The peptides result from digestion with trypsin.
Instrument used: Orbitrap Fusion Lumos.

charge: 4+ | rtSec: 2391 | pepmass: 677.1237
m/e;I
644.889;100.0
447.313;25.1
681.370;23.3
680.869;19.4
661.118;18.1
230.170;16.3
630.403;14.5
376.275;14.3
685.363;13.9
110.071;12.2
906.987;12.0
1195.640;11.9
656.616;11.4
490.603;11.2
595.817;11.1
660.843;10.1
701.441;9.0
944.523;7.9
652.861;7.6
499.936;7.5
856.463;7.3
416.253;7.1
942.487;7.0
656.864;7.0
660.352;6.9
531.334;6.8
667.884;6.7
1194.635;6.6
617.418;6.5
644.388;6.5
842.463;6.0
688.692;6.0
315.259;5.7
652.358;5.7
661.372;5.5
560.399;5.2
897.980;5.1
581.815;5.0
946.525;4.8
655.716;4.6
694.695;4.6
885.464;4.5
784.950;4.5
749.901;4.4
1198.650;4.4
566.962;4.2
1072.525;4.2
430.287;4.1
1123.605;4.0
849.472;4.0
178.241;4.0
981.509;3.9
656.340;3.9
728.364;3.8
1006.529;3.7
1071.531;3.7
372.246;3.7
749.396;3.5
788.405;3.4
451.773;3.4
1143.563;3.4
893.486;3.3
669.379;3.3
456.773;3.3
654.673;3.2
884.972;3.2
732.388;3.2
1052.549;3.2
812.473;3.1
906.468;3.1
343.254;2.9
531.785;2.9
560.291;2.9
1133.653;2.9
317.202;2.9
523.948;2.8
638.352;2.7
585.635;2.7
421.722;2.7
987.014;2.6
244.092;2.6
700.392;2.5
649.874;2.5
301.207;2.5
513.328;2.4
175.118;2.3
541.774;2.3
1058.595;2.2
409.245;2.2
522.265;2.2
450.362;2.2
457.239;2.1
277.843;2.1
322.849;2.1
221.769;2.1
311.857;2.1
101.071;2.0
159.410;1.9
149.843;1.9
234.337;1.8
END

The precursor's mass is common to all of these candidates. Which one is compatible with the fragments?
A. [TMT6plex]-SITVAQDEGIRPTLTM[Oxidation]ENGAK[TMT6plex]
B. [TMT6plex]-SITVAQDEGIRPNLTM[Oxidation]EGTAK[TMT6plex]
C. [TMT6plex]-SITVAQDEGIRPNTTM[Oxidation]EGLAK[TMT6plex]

C fits best. b and y ion matches: 9 for A, 9 for B and 13 for C.

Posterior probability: 90%
Annotation:
101.071,immonium Q
230.170,cleaved tag
317.202,b1
376.275,y1
430.287,b2
447.313,y2
513.328,b3-H2O
531.334,b3
560.399,y3
617.418,y4
630.403,b4
661.118,prec-CH4SO^4+
661.372,prec-CH4SO^4+ iso1
700.392,b11^2+
701.441,b5
812.473,b6-NH3
856.463,b14^2+
897.980,b15-H2O^2+
906.987,b15^2+
944.523,b7